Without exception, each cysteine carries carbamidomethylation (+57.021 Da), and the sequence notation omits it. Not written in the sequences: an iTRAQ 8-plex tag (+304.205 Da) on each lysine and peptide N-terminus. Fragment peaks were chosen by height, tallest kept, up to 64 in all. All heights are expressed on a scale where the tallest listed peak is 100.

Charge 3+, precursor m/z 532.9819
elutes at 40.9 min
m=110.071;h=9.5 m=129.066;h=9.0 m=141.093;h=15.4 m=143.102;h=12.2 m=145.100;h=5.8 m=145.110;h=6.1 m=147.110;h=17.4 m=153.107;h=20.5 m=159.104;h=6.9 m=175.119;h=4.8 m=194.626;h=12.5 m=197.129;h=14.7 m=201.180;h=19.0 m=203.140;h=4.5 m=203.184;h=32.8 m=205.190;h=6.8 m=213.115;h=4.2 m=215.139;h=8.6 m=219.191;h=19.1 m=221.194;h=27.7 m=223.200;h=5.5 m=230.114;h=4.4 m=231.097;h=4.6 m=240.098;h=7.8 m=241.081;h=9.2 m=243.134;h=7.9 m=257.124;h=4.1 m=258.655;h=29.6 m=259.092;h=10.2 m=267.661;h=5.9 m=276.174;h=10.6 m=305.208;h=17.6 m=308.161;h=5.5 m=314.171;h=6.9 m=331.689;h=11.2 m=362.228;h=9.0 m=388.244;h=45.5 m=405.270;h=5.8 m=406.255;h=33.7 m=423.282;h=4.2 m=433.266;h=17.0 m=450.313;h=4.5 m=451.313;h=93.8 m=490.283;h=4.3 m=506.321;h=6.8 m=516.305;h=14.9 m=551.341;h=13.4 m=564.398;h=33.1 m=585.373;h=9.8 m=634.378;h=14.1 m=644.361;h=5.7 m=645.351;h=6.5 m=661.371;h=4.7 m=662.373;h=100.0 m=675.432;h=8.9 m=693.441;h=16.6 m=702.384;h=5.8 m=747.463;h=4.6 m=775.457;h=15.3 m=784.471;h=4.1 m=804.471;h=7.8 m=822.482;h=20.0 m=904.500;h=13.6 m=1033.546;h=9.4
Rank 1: TQQIEELK
Estimated probability: 0.50
Runners-up: TQQLEELK (prob. 0.50)
Observed mass: 1595.924 Da
Peak labels for the leading candidate: 215.14 [int IE-CO], 231.10 [int EE-CO], 241.08 [int EE-H2O], 243.13 [int IE], 257.12 [int QQ], 259.09 [int EE], 406.26 [b_1], 451.31 [y_1], 506.32 [a_2], 516.31 [b_2-H2O], 564.40 [y_2], 634.38 [a_3], 644.36 [b_3-H2O], 645.35 [b_3-NH3], 662.37 [b_3], 675.43 [y_3-H2O], 693.44 [y_3], 747.46 [a_4], 775.46 [b_4], 804.47 [y_4-H2O], 822.48 [y_4], 904.50 [b_5], 1033.55 [b_6]

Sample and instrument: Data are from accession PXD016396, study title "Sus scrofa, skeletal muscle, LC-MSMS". The biological material was derived from Sus scrofa domesticus. Experimental condition: run type: fraction series; strain: Duroc x Landrace x Large White crossbred; material: longissimus dorsi skeletal muscle; multiplexed diets: control (1.31% lysine), lysine deficiency (0.83% lysine), lysine rescue, pooled reference; fraction: 8. Protease: trypsin. The fragmentation method was HCD, and the measurements were made on Orbitrap Fusion.